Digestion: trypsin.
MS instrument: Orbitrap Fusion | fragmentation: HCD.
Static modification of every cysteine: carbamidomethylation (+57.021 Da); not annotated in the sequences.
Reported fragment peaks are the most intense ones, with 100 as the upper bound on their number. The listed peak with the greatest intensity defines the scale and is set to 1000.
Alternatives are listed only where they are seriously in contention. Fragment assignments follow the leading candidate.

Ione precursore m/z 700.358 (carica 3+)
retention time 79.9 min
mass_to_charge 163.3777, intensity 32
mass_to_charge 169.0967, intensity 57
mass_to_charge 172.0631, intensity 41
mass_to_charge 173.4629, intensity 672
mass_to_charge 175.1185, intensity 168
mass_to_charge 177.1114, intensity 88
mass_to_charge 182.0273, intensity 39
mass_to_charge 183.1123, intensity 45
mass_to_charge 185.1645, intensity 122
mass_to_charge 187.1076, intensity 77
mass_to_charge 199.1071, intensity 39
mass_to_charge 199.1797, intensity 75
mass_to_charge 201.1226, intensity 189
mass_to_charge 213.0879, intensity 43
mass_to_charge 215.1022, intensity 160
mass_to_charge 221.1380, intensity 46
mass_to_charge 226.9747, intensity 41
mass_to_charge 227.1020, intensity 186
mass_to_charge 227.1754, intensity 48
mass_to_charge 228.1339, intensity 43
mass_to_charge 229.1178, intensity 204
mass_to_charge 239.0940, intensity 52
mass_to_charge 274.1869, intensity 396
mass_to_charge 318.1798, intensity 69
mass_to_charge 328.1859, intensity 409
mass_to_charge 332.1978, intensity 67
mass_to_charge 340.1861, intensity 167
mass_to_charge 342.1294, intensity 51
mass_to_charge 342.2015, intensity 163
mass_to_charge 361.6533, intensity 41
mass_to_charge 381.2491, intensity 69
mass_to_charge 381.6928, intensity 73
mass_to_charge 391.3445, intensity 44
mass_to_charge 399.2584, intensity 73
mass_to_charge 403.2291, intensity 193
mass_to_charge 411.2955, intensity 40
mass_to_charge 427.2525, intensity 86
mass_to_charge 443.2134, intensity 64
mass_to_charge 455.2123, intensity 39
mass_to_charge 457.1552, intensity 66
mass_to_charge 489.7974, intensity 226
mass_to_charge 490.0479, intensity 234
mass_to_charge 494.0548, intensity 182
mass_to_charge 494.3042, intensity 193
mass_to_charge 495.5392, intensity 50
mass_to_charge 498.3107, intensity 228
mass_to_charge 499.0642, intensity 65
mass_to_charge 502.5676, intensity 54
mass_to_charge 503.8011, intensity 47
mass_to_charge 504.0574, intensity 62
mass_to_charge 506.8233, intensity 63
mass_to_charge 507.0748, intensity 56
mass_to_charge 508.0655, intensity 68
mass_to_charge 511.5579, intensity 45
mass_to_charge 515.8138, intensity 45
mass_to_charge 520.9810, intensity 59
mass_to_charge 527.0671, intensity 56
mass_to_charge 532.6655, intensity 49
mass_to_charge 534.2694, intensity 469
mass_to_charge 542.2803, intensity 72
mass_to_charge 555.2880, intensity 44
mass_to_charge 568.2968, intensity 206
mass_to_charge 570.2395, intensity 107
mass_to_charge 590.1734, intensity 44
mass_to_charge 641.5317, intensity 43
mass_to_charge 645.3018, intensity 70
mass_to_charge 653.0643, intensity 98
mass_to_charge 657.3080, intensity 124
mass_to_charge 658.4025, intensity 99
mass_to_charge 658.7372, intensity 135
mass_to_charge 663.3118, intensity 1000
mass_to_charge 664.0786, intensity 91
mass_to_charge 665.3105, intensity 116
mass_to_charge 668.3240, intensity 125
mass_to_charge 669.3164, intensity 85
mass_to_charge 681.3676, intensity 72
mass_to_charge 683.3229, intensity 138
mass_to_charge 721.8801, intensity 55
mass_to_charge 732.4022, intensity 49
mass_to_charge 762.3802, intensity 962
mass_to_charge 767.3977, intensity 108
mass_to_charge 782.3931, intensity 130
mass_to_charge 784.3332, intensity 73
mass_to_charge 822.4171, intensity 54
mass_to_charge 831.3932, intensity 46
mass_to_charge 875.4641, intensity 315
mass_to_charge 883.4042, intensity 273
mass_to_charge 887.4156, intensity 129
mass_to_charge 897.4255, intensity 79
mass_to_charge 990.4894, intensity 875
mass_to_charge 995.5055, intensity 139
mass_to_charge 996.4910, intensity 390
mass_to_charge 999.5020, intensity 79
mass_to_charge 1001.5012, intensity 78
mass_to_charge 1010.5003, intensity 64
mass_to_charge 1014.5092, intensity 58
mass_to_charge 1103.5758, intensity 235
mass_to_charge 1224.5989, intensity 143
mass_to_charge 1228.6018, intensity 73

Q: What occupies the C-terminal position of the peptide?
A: R, that is, arginine.

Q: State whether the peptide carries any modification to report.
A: No, there is none to report.

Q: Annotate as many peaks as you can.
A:
* 175.1185 = y1
* 187.1076 = a2
* 199.1071 = int(PE-CO)
* 199.1797 = int(LI-CO)
* 201.1226 = int(DL-CO)
* 213.0879 = int(DP)
* 215.1022 = b2
* 227.1020 = int(PE)
* 227.1754 = int(LI)
* 229.1178 = int(DL)
* 274.1869 = y2
* 328.1859 = b3
* 340.1861 = int(PEL)
* 342.1294 = int(DPE)
* 342.2015 = int(LID)
* 381.6928 = y6^2
* 399.2584 = a4
* 403.2291 = y3
* 427.2525 = b4
* 443.2134 = int(DLVD)
* 455.2123 = int(DPEL)
* 457.1552 = int(DDPE)
* 534.2694 = y4
* 542.2803 = b5
* 568.2968 = int(PELID)
* 645.3018 = y5-H2O
* 657.3080 = b6
* 663.3118 = y5
* 721.8801 = y12^2
* 762.3802 = y6
* 875.4641 = y7
* 883.4042 = b8
* 990.4894 = y8
* 996.4910 = b9
* 1103.5758 = y9
* 1224.5989 = b11

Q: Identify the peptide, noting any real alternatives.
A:
1. VDLVDDPELIDLVEMEVR: very likely, 90%
2. VDLVDDPELLDLVEMDIR: long shot, 5%
Different peptides fit this precursor.